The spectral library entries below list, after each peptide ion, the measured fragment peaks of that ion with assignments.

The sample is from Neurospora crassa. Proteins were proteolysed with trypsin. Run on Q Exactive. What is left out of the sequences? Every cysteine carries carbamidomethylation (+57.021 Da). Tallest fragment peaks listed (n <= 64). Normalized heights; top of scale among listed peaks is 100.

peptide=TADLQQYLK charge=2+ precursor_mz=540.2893
100.076 / 1; 101.071 / 26 (imm(Q)); 110.071 / 4; 120.081 / 11; 127.086 / 3; 129.066 / 1; 129.102 / 20 (y1-H2O+); 130.086 / 15 (y1-NH3+); 136.076 / 17 (imm(Y)); 145.097 / 100 (a2+);
146.091 / 1; 147.113 / 22 (y1+); 155.081 / 1 (b2-H2O+); 173.078 / 2; 173.092 / 32 (b2+); 173.129 / 1; 175.119 / 5; 183.112 / 1; 201.123 / 15 (internal-DL-CO); 217.082 / 2;
229.118 / 8 (internal-DL); 239.114 / 2; 240.098 / 4; 242.149 / 5 (internal-LQ); 245.077 / 2; 246.123 / 1; 249.159 / 5 (internal-YL-CO); 252.097 / 1; 257.124 / 10 (internal-QQ); 260.198 / 9 (y2+);
267.148 / 1; 270.108 / 3 (b3-H2O+); 277.155 / 1 (internal-YL); 288.119 / 20 (b3+); 292.129 / 4 (internal-QY); 300.153 / 2 (internal-ADL); 357.175 / 7 (internal-DLQ); 370.208 / 5 (internal-LQQ); 374.203 / 4; 375.164 / 2;
401.203 / 1 (b4+); 403.161 / 6; 405.211 / 4 (internal-QYL); 420.185 / 3 (internal-QQY); 423.259 / 13 (y3+); 485.233 / 6 (internal-DLQQ); 515.259 / 1; 533.308 / 3 (y4-H2O+); 534.291 / 7 (y4-NH3+); 551.318 / 6 (y4+);
603.273 / 1; 619.312 / 1; 620.299 / 2; 645.328 / 1; 648.299 / 6; 649.292 / 1; 661.361 / 4; 662.356 / 6 (y5-NH3+); 679.374 / 6 (y5+); 792.463 / 8 (y6+);
805.380 / 4; 890.460 / 1 (y7-NH3+); 907.488 / 16 (y7+); 978.516 / 3 (y8+)
Estimated probability: 99%

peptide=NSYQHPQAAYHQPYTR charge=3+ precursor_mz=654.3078
101.071 / 2 (imm(Q)); 110.072 / 11 (imm(H)); 129.102 / 3; 136.062 / 100; 136.075 / 4 (imm(Y)); 147.113 / 2; 174.088 / 1 (a2+); 175.119 / 3 (y1+); 176.995 / 1; 202.083 / 2 (b2+);
213.015 / 5; 226.119 / 2; 227.066 / 2; 249.099 / 1; 266.126 / 1; 297.157 / 1 (internal-PQA); 307.032 / 8; 311.136 / 4; 325.200 / 1; 330.060 / 8;
345.168 / 1; 357.252 / 1; 365.148 / 1 (b3+); 398.202 / 1; 403.053 / 5; 421.064 / 3; 536.283 / 10 (y4+); 539.332 / 1; 602.273 / 1; 646.331 / 2 (y5-H2O+);
664.342 / 3 (y5+); 666.324 / 3 (y11++); 666.839 / 2; 725.854 / 1 (y12-H2O++); 794.397 / 1; 795.390 / 3; 796.392 / 4; 801.404 / 3 (y6+); 897.446 / 1; 964.475 / 1 (y7+);
1106.556 / 2 (y9+); 1331.661 / 2 (y11+)
Estimated probability: 99%

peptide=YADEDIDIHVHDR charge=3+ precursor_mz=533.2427
102.055 / 5 (imm(E)); 104.053 / 3; 110.072 / 21 (imm(H)); 115.087 / 3; 116.071 / 3; 119.049 / 6; 120.081 / 4; 129.102 / 14; 130.087 / 3; 136.076 / 100 (imm(Y));
141.066 / 3; 143.118 / 3; 147.044 / 3; 147.113 / 4; 157.134 / 4; 158.093 / 5 (y1-NH3+); 159.077 / 3 (internal-AD-CO); 159.092 / 9; 172.117 / 3; 173.129 / 3;
175.119 / 36 (y1+); 181.061 / 3; 183.149 / 4; 185.165 / 7; 187.072 / 5 (internal-AD); 197.129 / 3; 199.072 / 3; 201.124 / 9 (internal-DI-CO); 207.113 / 33 (a2+); 215.139 / 6;
217.081 / 9 (internal-DE-CO); 217.137 / 8; 229.120 / 4 (internal-DI); 235.107 / 7 (b2+); 237.135 / 4 (internal-HV); 239.115 / 4; 245.077 / 13 (internal-DE); 246.156 / 6; 251.102 / 6; 251.149 / 4 (internal-IH);
288.204 / 3; 290.146 / 4 (y2+); 332.170 / 10 (y5++); 342.095 / 3 (internal-DED-H2O); 344.149 / 3; 360.104 / 12 (internal-DED); 375.199 / 4; 388.712 / 4 (y6++); 427.205 / 17 (y3+); 431.145 / 3;
474.267 / 7; 485.273 / 3; 526.274 / 18 (y4+); 588.221 / 3; 609.354 / 3; 660.355 / 3; 663.331 / 21 (y5+); 776.416 / 9 (y6+); 777.429 / 3; 821.406 / 3;
822.373 / 4; 891.445 / 14 (y7+); 1004.544 / 3; 1119.536 / 4
Estimated probability: 90%